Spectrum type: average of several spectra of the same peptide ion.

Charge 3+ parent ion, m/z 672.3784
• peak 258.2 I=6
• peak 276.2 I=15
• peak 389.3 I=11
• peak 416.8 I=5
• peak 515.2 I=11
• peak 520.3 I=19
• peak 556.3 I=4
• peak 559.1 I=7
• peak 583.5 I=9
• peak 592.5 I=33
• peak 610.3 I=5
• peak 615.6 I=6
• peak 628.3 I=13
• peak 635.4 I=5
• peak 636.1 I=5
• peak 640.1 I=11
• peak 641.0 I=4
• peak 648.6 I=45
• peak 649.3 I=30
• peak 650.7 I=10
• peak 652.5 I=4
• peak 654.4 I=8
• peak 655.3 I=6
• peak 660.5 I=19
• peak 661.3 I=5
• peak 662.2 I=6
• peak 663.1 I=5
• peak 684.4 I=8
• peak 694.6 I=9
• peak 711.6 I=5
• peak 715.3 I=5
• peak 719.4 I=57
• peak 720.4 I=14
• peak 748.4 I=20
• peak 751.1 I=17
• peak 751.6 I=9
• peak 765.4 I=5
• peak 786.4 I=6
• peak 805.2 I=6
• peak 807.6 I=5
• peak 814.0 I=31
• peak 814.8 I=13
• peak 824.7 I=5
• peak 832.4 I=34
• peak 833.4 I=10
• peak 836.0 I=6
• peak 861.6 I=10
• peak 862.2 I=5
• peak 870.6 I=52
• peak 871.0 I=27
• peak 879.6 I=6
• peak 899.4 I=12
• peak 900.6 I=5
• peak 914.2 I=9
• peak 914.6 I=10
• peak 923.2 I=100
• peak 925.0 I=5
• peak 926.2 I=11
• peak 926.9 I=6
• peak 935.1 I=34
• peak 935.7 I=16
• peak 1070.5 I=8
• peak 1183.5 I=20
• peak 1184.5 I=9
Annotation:
276.2,y2
389.3,y3
416.8,y7++
515.2,b6
520.3,y4
559.1,y10++
583.5,b13-H2O++
592.5,b13++
610.3,b7-H2O
615.6,y11++
628.3,b7
640.1,b14-H2O++
649.3,b14++
650.7,y12++
684.4,b15++
694.6,y13++
715.3,b8
719.4,y6
720.4,y6 M+1
748.4,b16++
751.1,y14++
786.4,b9
807.6,y15++
814.0,b17++
832.4,y7
833.4,y7 M+1
836.0,y16++
861.6,b18-H2O++
870.6,b18++
879.6,y17++
899.4,b10
900.6,b10 M+1
914.2,y18-H2O++
923.2,y18++
926.2,b19-H2O++
935.1,b19++
1070.5,b12
1183.5,b13
1184.5,b13 M+1
Interpretation: AVSSGILSALGNLLAQMIEK (confident)
PTMs: none
Molecular formula: C88H155N23O28S
Calculated monoisotopic mass: 2014.1133 Da
Backbone bonds with an ion: 17 of 19
Protein: Peroxisomal membrane protein 2 (Pxmp2, Q07066)
Location: 38-57
Species: Rattus norvegicus

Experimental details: Organism(s): Rattus norvegicus. Fragmented using CID. MS2 resolution: low (0.5 m/z tolerance).